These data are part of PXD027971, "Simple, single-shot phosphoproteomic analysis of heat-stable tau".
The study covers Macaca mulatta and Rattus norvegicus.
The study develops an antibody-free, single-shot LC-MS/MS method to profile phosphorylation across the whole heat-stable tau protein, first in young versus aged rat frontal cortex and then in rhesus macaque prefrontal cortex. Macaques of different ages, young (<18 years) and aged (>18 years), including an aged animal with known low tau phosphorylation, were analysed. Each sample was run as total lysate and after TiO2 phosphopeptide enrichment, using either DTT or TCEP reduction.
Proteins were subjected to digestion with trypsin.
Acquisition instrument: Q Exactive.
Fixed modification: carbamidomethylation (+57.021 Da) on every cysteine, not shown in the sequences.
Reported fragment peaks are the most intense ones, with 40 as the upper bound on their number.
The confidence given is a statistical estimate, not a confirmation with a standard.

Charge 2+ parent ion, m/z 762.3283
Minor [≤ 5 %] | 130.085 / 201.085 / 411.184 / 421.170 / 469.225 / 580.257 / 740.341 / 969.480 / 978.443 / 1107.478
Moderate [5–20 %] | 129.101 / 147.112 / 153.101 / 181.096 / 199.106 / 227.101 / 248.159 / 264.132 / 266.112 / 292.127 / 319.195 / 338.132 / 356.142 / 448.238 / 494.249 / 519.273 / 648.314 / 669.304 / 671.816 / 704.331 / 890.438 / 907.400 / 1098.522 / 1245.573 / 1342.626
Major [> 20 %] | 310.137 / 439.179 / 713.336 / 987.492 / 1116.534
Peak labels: y1+ = 147.112, y2+ = 248.159, y3+ = 319.195, y4+ = 448.238, y5+ = 519.273, y6+ = 648.314, y8+ = 890.438, y9+ = 987.492, y9++ = 494.249, y10+ = 1116.534, y11+ = 1245.573, y12+ = 1342.626, y12++ = 671.816, y1-H2O+ = 129.101, y1-NH3+ = 130.085, y9-H2O+ = 969.480, y10-H2O+ = 1098.522, b2-H3PO4+ = 181.096, b3-H3PO4+ = 310.137, b4-H3PO4+ = 439.179, b8-H3PO4+ = 907.400, b10-H3PO4+ = 1107.478, precursor-H3PO4++ = 713.336, int PE-CO = 199.106, int EA = 201.085, int PE = 227.101, int PEE-H2O = 338.132, int PEE = 356.142, int EPEL = 469.225, int PELEAE = 669.304
Suggested sequence: T[Phospho]PEEPELEAEATK (prob. 0.99)
PTMs: phosphorylation on T1; Theoretical neutral mass: 1522.6440 Da; Error: -1.3 ppm; Bonds covered: 11 of 12; Neutral mass: 1522.642 Da